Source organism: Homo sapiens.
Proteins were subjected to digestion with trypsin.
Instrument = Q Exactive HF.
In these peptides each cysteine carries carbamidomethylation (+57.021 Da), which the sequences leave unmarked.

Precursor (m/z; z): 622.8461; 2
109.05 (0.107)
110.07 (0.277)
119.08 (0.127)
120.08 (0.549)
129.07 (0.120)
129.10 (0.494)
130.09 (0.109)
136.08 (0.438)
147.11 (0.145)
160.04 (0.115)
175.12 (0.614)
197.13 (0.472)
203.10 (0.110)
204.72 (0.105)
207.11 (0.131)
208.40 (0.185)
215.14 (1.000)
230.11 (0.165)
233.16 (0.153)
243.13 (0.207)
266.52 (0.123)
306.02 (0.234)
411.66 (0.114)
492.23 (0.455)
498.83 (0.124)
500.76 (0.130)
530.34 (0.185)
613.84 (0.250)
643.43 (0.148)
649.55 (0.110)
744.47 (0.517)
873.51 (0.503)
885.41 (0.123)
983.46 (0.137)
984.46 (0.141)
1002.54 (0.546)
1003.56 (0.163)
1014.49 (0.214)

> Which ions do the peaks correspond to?
175.12 is y1; 530.34 is y4; 643.43 is y5; 744.47 is y6; 873.51 is y7; 1002.54 is y8; 243.13 is b2; 215.14 is a2; 613.84 is parent-H2O 2+

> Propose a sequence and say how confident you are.
ELEETLNKIR
Confidence: confident, 98%
Lower-ranked matches: none in contention